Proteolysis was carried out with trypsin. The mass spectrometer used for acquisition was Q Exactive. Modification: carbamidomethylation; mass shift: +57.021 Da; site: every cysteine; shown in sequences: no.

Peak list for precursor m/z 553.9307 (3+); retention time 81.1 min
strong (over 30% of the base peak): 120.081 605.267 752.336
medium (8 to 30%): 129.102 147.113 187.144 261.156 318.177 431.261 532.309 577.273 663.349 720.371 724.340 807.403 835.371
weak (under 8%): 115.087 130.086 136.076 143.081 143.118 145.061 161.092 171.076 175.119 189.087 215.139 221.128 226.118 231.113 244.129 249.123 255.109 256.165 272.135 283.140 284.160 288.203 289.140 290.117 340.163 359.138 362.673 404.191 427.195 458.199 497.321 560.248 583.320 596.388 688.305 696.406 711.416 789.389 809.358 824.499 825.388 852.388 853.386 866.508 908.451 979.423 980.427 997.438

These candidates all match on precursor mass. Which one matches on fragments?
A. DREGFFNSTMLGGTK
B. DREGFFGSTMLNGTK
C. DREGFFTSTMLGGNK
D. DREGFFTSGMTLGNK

The answer is D.

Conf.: confident
Assigned peaks: 120.081 F immonium, 129.102 y1-18, 130.086 y1-17, 145.061 SG internal, 147.113 y1, 161.092 TS-28 internal, 171.076 TS-18 internal, 187.144 TL-28 internal, 189.087 TS internal, 215.139 TL internal, 221.128 FT-28 internal, 231.113 FT-18 internal, 244.129 y2-17, 249.123 FT internal, 255.109 b2-17, 261.156 y2, 272.135 b2, 290.117 GMT internal, 318.177 y3, 427.195 b7(2+), 431.261 y4, 458.199 b4, 532.309 y5, 577.273 a5, 605.267 b5, 663.349 y6, 720.371 y7, 724.340 a6, 752.336 b6, 789.389 y8-18, 807.403 y8, 825.388 a7, 835.371 b7-18, 853.386 b7, 908.451 y9, 979.423 b9-18, 980.427 b9-18+i, 997.438 b9